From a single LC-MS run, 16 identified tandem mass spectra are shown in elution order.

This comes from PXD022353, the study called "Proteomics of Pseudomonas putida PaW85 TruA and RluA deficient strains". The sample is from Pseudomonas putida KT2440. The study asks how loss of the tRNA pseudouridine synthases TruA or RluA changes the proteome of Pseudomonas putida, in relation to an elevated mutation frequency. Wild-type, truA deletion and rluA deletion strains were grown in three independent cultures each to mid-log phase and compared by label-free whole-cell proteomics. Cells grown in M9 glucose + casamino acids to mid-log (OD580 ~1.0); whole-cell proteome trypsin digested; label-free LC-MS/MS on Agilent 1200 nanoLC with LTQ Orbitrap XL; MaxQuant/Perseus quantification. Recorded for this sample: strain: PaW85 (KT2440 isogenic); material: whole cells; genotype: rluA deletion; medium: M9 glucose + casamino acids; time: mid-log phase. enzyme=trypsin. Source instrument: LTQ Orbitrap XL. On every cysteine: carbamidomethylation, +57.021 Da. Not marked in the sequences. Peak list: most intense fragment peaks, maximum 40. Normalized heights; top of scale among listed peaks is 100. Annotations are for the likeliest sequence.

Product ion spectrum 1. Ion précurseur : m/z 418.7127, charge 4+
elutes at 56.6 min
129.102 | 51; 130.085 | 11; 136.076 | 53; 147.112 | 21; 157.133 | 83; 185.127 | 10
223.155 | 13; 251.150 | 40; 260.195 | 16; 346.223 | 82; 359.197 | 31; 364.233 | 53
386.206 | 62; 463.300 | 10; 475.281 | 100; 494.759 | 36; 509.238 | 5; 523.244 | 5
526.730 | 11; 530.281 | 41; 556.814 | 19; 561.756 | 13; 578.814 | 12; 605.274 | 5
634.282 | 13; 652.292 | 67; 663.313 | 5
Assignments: y1 at 147.112 | y2 at 260.195 | y5 at 663.313 | y9++ at 561.756 | y10++ at 605.274 | b2 at 251.150 | b3 at 364.233 | b4 at 463.300 | y1-H2O at 129.102 | y1-NH3 at 130.085 | y8-H2O++ at 509.238 | b3-H2O at 346.223 | a2 at 223.155
Likeliest peptide: HILVSSEDKCNELK (near certain, 99%)
Elemental formula: C70H118N20O25S
Matched intensity: 37%
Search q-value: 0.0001
Taxon: Pseudomonas putida

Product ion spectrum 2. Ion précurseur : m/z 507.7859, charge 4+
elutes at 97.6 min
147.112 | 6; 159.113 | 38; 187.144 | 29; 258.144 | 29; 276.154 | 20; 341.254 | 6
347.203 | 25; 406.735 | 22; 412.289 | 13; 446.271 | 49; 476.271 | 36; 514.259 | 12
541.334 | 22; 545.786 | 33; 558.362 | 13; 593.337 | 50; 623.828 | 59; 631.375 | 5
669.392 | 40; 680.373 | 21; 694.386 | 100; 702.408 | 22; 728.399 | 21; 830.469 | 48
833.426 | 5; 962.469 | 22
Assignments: y1 at 147.112 | y2 at 276.154 | y4 at 476.271 | y7 at 833.426 | y8 at 962.469 | y9++ at 545.786 | y11++ at 623.828 | y12++ at 680.373 | b3 at 341.254 | b4 at 412.289 | b5 at 541.334 | b6 at 669.392 | y2-H2O at 258.144
Likeliest peptide: KIVAEQLGVKEEEVTVEK (near certain, 99%)
Elemental formula: C89H154N22O31
Matched intensity: 42%
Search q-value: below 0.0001
Taxon: Pseudomonas putida
Apparently also in the isolation window: TLKEGQAVTFVATR [z=3] - y3 at 347.203 | y4 at 446.271 | y5 at 593.337 | y6 at 694.386

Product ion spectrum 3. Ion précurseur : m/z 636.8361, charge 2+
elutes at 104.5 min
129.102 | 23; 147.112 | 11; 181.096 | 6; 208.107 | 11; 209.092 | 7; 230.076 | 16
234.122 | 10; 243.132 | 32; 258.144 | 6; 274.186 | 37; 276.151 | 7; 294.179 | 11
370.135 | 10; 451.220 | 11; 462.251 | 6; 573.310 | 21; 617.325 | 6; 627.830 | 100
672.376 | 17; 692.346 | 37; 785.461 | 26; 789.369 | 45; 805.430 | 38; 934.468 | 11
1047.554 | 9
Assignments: y1 at 147.112 | y2 at 276.151 | y4 at 462.251 | y6 at 692.346 | y7 at 805.430 | y8 at 934.468 | y9 at 1047.554 | y1-H2O at 129.102 | y2-H2O at 258.144 | b2-H2O at 208.107 | b2-NH3 at 209.092 | b4-NH3 at 451.220 | parent-H2O++ at 627.830 | LE internal at 243.132
Likeliest peptide: QPLELTESVEK (near certain, 99%)
Elemental formula: C55H93N13O21
Matched intensity: 60%
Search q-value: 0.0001
Taxon: Pseudomonas putida

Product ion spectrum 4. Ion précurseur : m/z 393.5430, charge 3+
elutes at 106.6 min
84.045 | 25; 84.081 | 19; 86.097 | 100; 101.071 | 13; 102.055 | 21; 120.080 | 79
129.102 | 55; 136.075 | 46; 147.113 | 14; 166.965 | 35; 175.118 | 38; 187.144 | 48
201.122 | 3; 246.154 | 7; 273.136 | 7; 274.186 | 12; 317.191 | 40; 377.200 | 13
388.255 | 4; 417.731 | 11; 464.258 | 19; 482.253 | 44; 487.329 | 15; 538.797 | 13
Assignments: y1 at 175.118 | y2 at 246.154 | y3 at 317.191 | y4 at 464.258 | b2 at 201.122 | imm Q-NH3 at 84.045 | imm L/I at 86.097 | imm Q at 101.071 | imm F at 120.080
Likeliest peptide: LSQVTDAFAAR (near certain, 99%)
Elemental formula: C51H83N15O17
Matched intensity: 48%
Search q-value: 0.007
Taxon: Pseudomonas putida

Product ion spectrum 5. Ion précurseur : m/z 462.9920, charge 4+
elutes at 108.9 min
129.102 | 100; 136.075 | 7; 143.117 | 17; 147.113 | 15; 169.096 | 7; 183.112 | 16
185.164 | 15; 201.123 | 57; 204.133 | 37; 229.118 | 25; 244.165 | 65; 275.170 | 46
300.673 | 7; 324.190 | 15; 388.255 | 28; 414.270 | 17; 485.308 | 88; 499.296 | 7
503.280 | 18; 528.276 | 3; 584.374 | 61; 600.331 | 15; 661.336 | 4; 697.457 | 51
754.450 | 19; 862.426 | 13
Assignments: y1 at 147.113 | y2 at 204.133 | y3 at 275.170 | y4 at 388.255 | y5 at 503.280 | y6 at 600.331 | y6++ at 300.673 | y8 at 862.426 | y12++ at 661.336 | b5 at 528.276 | y1-H2O at 129.102 | imm Y at 136.075
Likeliest peptide: VKDGQPAYKDFPDLAGK (near certain, 99%)
Elemental formula: C84H129N21O26
Matched intensity: 39%
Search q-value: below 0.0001
Taxon: Pseudomonas putida

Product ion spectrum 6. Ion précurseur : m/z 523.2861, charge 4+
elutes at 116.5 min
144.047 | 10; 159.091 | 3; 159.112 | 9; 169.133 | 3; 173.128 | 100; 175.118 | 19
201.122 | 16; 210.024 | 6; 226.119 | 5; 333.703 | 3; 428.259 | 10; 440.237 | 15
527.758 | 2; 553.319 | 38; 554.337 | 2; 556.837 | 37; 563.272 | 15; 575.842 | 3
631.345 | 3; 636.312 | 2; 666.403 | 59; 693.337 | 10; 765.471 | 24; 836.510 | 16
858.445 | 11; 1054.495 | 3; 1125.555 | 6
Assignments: y1 at 175.118 | y3 at 440.237 | y4 at 553.319 | y5 at 666.403 | y5++ at 333.703 | y6 at 765.471 | y7 at 836.510 | b2 at 201.122 | a2 at 173.128 | PQ internal at 226.119 | imm W at 159.091
Likeliest peptide: SLAERPQWTGQAVIIQHR (very likely, 90%)
Elemental formula: C92H148N30O26
Matched intensity: 69%
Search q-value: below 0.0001
Taxon: Pseudomonas putida

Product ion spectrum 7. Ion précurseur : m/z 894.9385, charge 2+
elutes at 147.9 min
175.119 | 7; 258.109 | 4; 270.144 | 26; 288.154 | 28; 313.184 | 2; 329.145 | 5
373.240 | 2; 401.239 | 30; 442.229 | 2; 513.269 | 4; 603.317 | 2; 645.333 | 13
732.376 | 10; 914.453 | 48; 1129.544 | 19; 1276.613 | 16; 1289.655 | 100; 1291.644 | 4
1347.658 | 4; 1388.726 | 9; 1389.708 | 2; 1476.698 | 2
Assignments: y1 at 175.119 | y8 at 914.453 | y10 at 1129.544 | y11 at 1276.613 | y12 at 1347.658 | y13 at 1476.698 | b3 at 313.184 | b4 at 442.229 | b5 at 513.269 | QEA internal at 329.145
Likeliest peptide: AIQEAFSQPGELDIDR (very likely, 90%)
Elemental formula: C77H121N21O28
Matched intensity: 32%
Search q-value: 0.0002
Taxon: Pseudomonas putida
Apparently also in the isolation window: STVIVPNSQFISQNVR [z=2] - b3 at 288.154 | b4 at 401.239 | y5 at 603.317 | y11 at 1289.655 | y12 at 1388.726

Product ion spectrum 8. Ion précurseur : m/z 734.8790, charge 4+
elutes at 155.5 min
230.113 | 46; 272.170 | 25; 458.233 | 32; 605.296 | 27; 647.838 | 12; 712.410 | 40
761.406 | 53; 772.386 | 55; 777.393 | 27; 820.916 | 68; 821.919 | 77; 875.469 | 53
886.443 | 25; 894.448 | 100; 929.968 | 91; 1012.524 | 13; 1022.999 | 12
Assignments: y4 at 458.233 | y5 at 605.296 | y7 at 761.406 | y14++ at 772.386 | y15++ at 821.919 | y16++ at 886.443 | y19++ at 1022.999 | b12++ at 647.838
Likeliest peptide: IKHTLEGLSDAEVMDKLGHTGVFPEGR (very likely, 90%)
Elemental formula: C128H206N36O41S
Matched intensity: 39%
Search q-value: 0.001
Taxon: Pseudomonas putida
Apparently also in the isolation window: GATLAFSHGFSIHYNQVVPR [z=3] - b3 at 230.113 | y2 at 272.170 | y6 at 712.410 | y7 at 875.469 | y8 at 1012.524

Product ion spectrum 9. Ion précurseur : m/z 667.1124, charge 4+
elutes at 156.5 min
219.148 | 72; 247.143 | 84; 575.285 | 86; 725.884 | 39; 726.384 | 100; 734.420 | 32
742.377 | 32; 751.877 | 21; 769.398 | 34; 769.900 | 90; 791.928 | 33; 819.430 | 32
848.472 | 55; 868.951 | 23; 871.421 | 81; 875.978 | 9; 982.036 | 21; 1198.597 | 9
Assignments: y5 at 575.285 | y13++ at 734.420 | y14++ at 791.928 | y15++ at 848.472 | b7 at 742.377 | b8 at 871.421 | b11 at 1198.597 | b16++ at 868.951 | b18++ at 982.036
Likeliest peptide: RQAIGSEEVIDVRPADLLKPEMAK (very likely, 90%)
Elemental formula: C115H197N33O37S
Matched intensity: 44%
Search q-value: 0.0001
Taxon: Pseudomonas putida

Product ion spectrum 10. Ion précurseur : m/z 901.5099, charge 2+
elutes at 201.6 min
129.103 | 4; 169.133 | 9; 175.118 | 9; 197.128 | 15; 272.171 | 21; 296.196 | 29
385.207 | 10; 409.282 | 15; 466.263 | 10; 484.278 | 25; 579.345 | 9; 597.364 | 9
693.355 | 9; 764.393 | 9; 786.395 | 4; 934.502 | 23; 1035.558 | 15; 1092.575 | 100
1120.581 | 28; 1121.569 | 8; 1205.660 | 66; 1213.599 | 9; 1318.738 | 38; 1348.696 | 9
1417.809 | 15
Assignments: y1 at 175.118 | y6 at 693.355 | y7 at 764.393 | y9 at 934.502 | y10 at 1035.558 | y11 at 1092.575 | y12 at 1205.660 | y13 at 1318.738 | y14 at 1417.809 | b4 at 385.207 | b5 at 484.278 | b6 at 597.364 | b5-H2O at 466.263 | b6-H2O at 579.345 | PV-CO internal at 169.133 | PV internal at 197.128 | PVV internal at 296.196 | PVVI internal at 409.282
Likeliest peptide: TSPVVIIGTGLAGYNLAR (near certain, 99%)
Elemental formula: C81H136N22O24
Matched intensity: 84%
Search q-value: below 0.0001
Taxon: Pseudomonas putida

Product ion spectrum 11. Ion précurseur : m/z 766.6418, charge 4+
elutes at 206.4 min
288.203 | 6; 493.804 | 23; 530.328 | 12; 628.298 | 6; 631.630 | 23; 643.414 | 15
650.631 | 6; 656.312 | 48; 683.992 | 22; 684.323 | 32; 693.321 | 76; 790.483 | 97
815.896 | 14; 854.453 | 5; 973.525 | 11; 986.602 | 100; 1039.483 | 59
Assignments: y2 at 288.203 | y4 at 530.328 | y5 at 643.414 | y6 at 790.483 | y8 at 986.602 | y8++ at 493.804 | b5 at 628.298 | b14++ at 815.896 | b16+++ at 631.630 | b17+++ at 650.631 | b18++ at 1039.483 | b18+++ at 693.321
Likeliest peptide: RQDLDVLCEHGIGHFDGQPVFLLELR (very likely, 90%)
Elemental formula: C136H211N39O40S
Matched intensity: 79%
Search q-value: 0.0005
Taxon: Pseudomonas putida

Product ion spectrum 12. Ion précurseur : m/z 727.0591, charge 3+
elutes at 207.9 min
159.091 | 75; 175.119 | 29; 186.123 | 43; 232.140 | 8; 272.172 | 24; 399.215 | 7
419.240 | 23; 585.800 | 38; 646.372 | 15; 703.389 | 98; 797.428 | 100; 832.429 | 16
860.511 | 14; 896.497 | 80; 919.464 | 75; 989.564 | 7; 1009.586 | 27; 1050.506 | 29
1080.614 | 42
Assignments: y1 at 175.119 | y3 at 399.215 | y7 at 797.428 | y8 at 896.497 | y9 at 1009.586 | y10 at 1080.614 | b11++ at 585.800 | KG internal at 186.123
Likeliest peptide: HKGSFENLSVAIVGDILHSR (very likely, 90%)
Elemental formula: C96H155N29O29
Matched intensity: 49%
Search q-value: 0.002
Taxon: Pseudomonas putida
Apparently also in the isolation window: SAWSDYDTSIMSEGGGIFPR [z=3] - y2 at 272.172 | y3 at 419.240 | y6 at 646.372 | y7 at 703.389 | y8 at 832.429 | y9 at 919.464 | y10 at 1050.506

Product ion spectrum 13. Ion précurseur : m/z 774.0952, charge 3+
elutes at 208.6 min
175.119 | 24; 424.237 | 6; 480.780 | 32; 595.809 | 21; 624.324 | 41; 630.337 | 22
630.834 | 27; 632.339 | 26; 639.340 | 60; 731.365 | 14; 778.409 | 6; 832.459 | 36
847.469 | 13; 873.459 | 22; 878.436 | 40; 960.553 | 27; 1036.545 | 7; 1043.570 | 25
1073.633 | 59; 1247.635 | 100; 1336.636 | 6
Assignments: y1 at 175.119 | y6 at 632.339 | y8 at 832.459 | y10 at 1036.545 | y12 at 1247.635 | y12++ at 624.324 | b7 at 847.469 | b7++ at 424.237 | b8 at 960.553 | b8++ at 480.780 | b9 at 1073.633
Likeliest peptide: KHELPLELLPNGFSLSAAIDR (very likely, 90%)
Elemental formula: C105H170N28O31
Matched intensity: 60%
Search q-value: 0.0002
Taxon: Pseudomonas putida

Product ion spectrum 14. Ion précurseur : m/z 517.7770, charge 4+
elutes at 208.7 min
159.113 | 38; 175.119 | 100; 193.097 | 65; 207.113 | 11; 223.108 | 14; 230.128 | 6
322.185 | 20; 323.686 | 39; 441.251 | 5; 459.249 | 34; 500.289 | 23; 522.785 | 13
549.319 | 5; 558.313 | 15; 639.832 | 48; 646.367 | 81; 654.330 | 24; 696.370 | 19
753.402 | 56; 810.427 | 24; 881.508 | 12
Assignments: y1 at 175.119 | y5 at 654.330 | y6 at 753.402 | y7 at 881.508 | y7++ at 441.251 | y8++ at 522.785 | y10++ at 639.832 | y11++ at 696.370 | y13++ at 810.427 | a2 at 223.108
Likeliest peptide: YSVVDLLSFYKVNEHVR (near certain, 99%)
Elemental formula: C96H146N24O27
Matched intensity: 48%
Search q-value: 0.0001
Taxon: Pseudomonas putida

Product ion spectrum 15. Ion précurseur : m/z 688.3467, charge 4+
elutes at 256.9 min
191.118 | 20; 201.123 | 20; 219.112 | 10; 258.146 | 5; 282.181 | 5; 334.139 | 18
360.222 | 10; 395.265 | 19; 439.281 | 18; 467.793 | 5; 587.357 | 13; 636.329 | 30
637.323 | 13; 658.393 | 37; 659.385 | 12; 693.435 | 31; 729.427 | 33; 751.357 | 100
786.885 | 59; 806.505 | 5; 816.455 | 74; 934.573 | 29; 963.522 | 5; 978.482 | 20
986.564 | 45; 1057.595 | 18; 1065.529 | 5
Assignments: y4 at 360.222 | y6 at 636.329 | y7 at 751.357 | y10 at 978.482 | y11 at 1065.529 | b2 at 219.112 | b3 at 334.139 | b11++ at 637.323 | b14++ at 786.885 | y2-NH3 at 201.123 | a2 at 191.118 | ISG internal at 258.146
Likeliest peptide: AFDFEIKDHVALGEISGGLDFEAAAK (very likely, 90%)
Elemental formula: C125H188N30O40
Matched intensity: 47%
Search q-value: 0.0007
Taxon: Pseudomonas putida

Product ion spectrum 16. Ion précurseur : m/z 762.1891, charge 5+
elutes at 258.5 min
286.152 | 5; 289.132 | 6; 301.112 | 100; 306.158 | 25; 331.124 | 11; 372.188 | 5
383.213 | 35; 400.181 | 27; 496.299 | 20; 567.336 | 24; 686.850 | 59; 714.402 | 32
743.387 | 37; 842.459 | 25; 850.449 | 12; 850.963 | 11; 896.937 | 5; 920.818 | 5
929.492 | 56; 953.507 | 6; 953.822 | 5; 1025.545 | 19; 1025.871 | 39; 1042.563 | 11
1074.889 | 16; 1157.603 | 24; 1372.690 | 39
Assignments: y3 at 383.213 | y4 at 496.299 | y5 at 567.336 | y6 at 714.402 | y7 at 842.459 | y8 at 929.492 | y9 at 1042.563 | y10 at 1157.603 | y12 at 1372.690 | y12++ at 686.850 | y13++ at 743.387 | y15++ at 850.449 | y26+++ at 953.507 | y28+++ at 1025.545 | b3 at 301.112 | b4 at 400.181 | a4 at 372.188 | VW internal at 286.152 | SQD internal at 331.124 | y28+++ isotope at 1025.871
Likeliest peptide: GDQVWFSEVSPRPHDTGLVTLISQDLSQFALHAR (very likely, 90%)
Elemental formula: C170H260N48O52
Matched intensity: 89%
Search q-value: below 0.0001
Taxon: Pseudomonas putida